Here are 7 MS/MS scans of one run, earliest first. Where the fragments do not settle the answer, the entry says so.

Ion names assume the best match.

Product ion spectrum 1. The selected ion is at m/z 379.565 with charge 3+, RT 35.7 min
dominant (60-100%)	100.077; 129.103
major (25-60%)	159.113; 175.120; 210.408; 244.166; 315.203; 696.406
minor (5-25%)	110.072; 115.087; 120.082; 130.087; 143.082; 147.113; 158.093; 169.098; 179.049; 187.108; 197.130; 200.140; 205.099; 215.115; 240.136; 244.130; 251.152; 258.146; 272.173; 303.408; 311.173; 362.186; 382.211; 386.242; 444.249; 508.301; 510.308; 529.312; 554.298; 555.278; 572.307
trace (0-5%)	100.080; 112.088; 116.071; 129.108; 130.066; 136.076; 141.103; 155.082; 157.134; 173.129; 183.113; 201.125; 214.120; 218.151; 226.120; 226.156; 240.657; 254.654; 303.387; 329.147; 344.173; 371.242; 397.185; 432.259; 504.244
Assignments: 175.120: y1, 110.072: imm H, 272.173: y2, 508.301: b4, 529.312: y4, 158.093: y1-NH3, 371.242: b3, 254.654: b4²⁺, 112.088: imm R-NH3
Hits:
1. RITHVKEPR picked at isotope +1 | weak, 55%

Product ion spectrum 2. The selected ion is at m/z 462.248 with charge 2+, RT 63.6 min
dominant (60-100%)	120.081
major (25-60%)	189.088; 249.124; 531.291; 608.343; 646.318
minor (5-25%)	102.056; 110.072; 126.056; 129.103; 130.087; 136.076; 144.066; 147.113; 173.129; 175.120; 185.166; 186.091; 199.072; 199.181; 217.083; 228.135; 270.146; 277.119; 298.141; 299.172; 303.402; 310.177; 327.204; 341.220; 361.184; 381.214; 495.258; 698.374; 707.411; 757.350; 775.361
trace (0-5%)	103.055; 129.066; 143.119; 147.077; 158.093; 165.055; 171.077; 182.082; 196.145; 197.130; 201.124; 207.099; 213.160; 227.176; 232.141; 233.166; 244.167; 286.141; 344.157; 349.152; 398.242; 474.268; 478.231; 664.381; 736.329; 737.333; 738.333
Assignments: 608.343: y5, 189.088: a2, 707.411: y6, 129.103: y1-H2O, 495.258: y4, 217.083: b2, 136.076: imm Y, 310.177: y2, 199.072: b2-H2O, 147.113: y1, 299.172: internal INA, 298.141: b3-H2O, 381.214: y3, 130.087: y1-NH3, 327.204: internal VIN, 398.242: internal VINA, 478.231: y4-NH3, 349.152: internal NAY
Hits:
1. DTVINAYK | very strong, 99%
Chemical formula: C41H66N10O14; Intensity explained: 34%; Backbone bonds with an ion: 6 of 7

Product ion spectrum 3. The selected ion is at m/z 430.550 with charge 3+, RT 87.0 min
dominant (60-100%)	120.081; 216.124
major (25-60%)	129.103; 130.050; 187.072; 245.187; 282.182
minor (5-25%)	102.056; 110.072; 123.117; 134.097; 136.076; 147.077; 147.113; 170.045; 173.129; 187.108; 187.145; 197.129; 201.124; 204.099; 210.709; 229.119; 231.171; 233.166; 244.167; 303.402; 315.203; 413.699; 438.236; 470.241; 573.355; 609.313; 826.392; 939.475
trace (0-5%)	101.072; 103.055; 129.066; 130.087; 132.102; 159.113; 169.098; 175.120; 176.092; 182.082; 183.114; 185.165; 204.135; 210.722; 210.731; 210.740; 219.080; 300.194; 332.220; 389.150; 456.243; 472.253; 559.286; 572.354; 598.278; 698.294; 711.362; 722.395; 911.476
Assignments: 120.081: imm F, 130.050: y1-NH3, 187.072: y2-NH3, 147.077: y1, 413.699: b7²⁺, 826.392: b7, 939.475: b8, 204.099: y2, 110.072: imm H, 470.241: b8²⁺, 101.072: imm Q, 598.278: b5, 389.150: internal C(cam)ID, 129.066: y1-H2O, 711.362: b6, 911.476: a8
Hits:
1. KTAHC(cam)IDLFGQ | very strong, 99%
Chemical formula: C56H88N16O17S; Intensity explained: 36%; Backbone bonds with an ion: 6 of 10

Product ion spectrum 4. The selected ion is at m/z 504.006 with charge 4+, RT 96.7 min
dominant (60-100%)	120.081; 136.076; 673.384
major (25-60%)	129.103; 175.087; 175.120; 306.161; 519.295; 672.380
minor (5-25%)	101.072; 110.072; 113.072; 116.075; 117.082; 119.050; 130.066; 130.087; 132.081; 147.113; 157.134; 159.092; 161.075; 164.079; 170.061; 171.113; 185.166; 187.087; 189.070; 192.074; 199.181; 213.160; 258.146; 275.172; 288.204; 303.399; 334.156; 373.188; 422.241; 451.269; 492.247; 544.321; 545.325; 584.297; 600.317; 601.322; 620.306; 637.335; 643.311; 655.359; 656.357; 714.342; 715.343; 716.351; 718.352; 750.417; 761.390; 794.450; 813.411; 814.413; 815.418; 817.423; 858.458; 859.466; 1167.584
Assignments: 136.076: imm Y, 120.081: imm F, 519.295: y4, 129.103: b2²⁺, 147.113: y1, 258.146: y2-NH3, 101.072: imm Q, 130.087: y1-NH3, 275.172: y2, 422.241: y3, 373.188: internal PFQ, 584.297: b10²⁺, 1167.584: b10
Hits:
1. KKFNYNSGLDYYPFQK picked at isotope +1 | strong, 90%
Chemical formula: C96H134N22O26; Intensity explained: 28%; Backbone bonds with an ion: 6 of 15; Protein: Small ribosomal subunit protein bS6m (mRpS6, Q9VZD5); Location: 132-147; Organism: Drosophila melanogaster

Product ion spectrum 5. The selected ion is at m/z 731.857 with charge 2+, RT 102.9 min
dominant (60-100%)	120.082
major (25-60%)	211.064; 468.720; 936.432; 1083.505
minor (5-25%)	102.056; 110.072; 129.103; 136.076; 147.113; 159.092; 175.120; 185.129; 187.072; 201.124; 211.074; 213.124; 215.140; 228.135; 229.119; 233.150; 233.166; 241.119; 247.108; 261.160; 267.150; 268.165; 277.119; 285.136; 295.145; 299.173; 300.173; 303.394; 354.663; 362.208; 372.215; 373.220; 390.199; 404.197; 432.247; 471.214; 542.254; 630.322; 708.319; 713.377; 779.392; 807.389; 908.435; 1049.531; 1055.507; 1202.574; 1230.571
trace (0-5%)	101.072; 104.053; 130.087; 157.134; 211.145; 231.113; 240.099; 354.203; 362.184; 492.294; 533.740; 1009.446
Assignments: 120.082: imm F, 936.432: b8, 468.720: b8²⁺, 1083.505: b9, 542.254: b9²⁺, 1230.571: b10, 1202.574: a10, 233.166: internal FL-CO, 233.150: y2, 215.140: y2-H2O, 404.197: b7²⁺, 110.072: imm H, 354.663: b6²⁺, 807.389: b7, 102.056: y1-H2O, 1055.507: a9, 267.150: internal FF-CO, 295.145: internal FF, 779.392: a7, 201.124: internal VE-CO, 708.319: b6, 908.435: a8, 362.208: y3-H2O, 261.160: internal FL, 229.119: internal VE, 277.119: internal EF, 533.740: b9-NH3²⁺
Hits:
1. RGHENNVEFFLT | weak, 60%

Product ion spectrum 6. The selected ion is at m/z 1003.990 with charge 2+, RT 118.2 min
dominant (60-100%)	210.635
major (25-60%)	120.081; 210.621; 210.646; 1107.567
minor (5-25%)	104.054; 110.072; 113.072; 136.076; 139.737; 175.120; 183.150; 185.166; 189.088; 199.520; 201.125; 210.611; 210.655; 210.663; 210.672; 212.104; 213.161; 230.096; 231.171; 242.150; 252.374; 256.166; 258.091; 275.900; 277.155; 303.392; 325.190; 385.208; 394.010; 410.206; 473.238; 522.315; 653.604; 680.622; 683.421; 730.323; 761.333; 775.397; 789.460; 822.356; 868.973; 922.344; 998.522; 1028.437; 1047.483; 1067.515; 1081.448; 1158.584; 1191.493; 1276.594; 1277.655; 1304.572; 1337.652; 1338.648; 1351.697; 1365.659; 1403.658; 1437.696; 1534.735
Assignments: 136.076: imm Y, 1277.655: y10, 1534.735: y12, 473.238: b5, 201.125: b2, 1437.696: y11, 730.323: b7, 231.171: y2, 1067.515: y8, 213.161: y2-H2O
Hits:
1. ISTGNPC(cam)PIC(cam)RDEYLVL | strong, 90%
Chemical formula: C86H139N23O28S2; Intensity explained: 16%; Backbone bonds with an ion: 6 of 16; Protein: Small ribosomal subunit protein mS40 (mRpS18B, Q9VIN9); Location: 117-133; Organism: Drosophila melanogaster

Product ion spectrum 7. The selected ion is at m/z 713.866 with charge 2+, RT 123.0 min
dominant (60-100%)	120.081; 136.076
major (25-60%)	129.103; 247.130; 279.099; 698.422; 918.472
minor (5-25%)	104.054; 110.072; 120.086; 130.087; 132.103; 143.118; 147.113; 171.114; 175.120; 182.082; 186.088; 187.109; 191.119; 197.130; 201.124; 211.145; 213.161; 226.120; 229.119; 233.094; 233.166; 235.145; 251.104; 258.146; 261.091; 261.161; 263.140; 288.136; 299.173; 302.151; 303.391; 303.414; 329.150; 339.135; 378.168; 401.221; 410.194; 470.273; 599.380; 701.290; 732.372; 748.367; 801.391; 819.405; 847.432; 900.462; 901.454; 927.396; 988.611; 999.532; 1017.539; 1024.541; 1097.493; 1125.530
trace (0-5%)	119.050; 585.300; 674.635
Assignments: 136.076: imm Y, 120.081: imm F, 918.472: b9, 279.099: internal YD, 247.130: y2, 1017.539: b10, 143.118: a2, 251.104: internal YD-CO, 132.103: y1, 819.405: b8, 235.145: internal VY-CO, 378.168: internal VYD, 229.119: y2-H2O, 900.462: b9-H2O, 171.114: b2, 410.194: y3, 901.454: b9-NH3, 263.140: internal VY, 801.391: b8-H2O, 732.372: b7, 999.532: b10-H2O, 187.109: internal SV, 470.273: b5, 585.300: b6
Hits:
1. GLGNKDFSVVYDL | very strong, 99%
Chemical formula: C65H99N15O21; Intensity explained: 61%; Backbone bonds with an ion: 9 of 12

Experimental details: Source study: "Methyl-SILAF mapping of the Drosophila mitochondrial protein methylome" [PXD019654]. Biological source: Drosophila melanogaster. The sample was digested using trypsin. MS/MS fragmentation: HCD.